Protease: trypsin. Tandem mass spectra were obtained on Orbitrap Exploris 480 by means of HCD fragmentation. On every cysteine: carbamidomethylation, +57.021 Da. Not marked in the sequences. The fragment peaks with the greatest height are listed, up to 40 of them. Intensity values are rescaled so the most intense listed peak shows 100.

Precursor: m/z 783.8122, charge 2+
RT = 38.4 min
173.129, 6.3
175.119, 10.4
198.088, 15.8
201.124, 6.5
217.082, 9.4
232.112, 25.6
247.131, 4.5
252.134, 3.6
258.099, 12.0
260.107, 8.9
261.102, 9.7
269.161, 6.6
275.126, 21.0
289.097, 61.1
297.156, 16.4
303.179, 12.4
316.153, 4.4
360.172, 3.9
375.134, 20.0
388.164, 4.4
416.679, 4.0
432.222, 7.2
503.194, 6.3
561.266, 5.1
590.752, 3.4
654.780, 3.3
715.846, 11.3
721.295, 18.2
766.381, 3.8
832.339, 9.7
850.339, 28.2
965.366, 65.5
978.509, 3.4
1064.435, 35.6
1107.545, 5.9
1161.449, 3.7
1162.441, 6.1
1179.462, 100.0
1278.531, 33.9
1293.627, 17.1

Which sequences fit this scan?
* GACVDVDECEEQR (99%)

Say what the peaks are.
1179.462 y9
965.366 y7
289.097 b3
1064.435 y8
1278.531 y10
850.339 y6
232.112 CV-CO internal
375.134 CVD internal
721.295 y5
303.179 y2
175.119 y1
261.102 a3
260.107 CV internal
432.222 y3
503.194 b5
1162.441 y9-NH3
561.266 y4
388.164 b4
360.172 a4
1161.449 y9-H2O

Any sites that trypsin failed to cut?
Missed cleavages: none.

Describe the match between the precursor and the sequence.
Calculated m/z 783.8116 implies an error of +0.8 ppm.

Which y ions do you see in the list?
y1, y2, y3, y4, y5, y6, y7, y8, y9 and y10.

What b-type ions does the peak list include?
b3, b4 and b5.